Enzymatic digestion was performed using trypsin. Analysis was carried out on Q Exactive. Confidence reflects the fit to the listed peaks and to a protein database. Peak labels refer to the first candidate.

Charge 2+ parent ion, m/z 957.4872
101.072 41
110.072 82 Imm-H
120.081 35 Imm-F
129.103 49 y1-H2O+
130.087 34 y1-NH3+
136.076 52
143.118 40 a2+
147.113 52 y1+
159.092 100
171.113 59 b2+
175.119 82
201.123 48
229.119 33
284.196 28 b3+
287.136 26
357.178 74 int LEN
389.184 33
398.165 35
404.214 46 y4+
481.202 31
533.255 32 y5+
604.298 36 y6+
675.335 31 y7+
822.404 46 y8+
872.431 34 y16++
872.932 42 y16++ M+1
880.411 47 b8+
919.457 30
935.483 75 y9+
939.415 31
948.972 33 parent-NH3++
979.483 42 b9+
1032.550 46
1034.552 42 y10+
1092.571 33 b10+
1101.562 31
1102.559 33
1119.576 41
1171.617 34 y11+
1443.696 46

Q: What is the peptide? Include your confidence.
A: AVLENSEHVLFAAEGAEK, 99%

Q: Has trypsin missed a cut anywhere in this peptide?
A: None present.

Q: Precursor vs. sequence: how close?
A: The theoretical m/z is 957.4838, which gives an error of +3.5 ppm.

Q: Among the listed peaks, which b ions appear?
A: b2, b3, b8, b9 and b10.

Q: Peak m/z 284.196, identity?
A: m/z: 284.196 | Ion: b3+ | Description: the first 3 residues (AVL), charge 1+